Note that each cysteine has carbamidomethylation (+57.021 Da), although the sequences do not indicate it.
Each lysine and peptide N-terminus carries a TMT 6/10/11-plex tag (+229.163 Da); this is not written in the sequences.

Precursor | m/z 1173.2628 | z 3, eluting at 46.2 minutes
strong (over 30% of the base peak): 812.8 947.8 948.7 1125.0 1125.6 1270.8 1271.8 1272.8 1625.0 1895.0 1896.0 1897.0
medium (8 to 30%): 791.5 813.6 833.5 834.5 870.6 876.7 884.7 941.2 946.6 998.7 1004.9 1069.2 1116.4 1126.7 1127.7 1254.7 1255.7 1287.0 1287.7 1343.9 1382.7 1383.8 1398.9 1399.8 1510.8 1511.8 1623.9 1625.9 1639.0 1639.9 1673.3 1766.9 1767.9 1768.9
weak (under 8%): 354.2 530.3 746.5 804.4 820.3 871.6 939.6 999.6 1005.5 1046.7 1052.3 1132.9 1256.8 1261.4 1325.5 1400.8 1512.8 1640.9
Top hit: QQQQQQQQQQQQQPQQPQVLSSEGGQLR [very high, 99%]
Modifications: only the fixed ones | Precursor mass error: +1.3 ppm | Share of listed intensity explained: 46% | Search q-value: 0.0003 | From protein: DNA polymerase subunit gamma-1 (POLG, P54098) | Location: 43-70 | Precursor neutral mass: 3516.767 Da | Order not shown by the fragments: Q1-Q5, P14-Q15, P17-V19, S22-E23, G24-R28
Peak identities:
530.3: y5+
746.5: y7+
812.8: y15++
833.5: y8+
834.5: y8+ isotope
870.6: b5+
871.6: b5+ isotope
876.7: y16++
946.6: y9+
998.7: b6+
999.6: b6+ isotope
1004.9: y18++
1125.0: b16++
1132.9: y20++
1254.7: b8+
1255.7: b8+ isotope
1270.8: y12+
1287.0: b19++
1382.7: b9+
1383.8: b9+ isotope
1398.9: y13+
1510.8: b10+
1623.9: y15+
1639.0: b11+
1639.9: b11+ isotope
1766.9: b12+
1895.0: b13+

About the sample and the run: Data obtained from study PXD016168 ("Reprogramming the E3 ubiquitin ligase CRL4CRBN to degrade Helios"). Source species: Homo sapiens. Recorded for this sample: run type: fraction series; strain: Jurkat; material: cells; health: T-cell acute lymphoblastic leukemia cell line; time: 4 hours; tmt channels: vehicle (DMSO) x3, ALV1 1 µM, ALV2 1 µM; fraction: 13. Protein digestion was performed with trypsin. Acquisition: CID on Orbitrap Fusion Lumos. Fragments were measured at unit resolution, so match them within 0.5 m/z.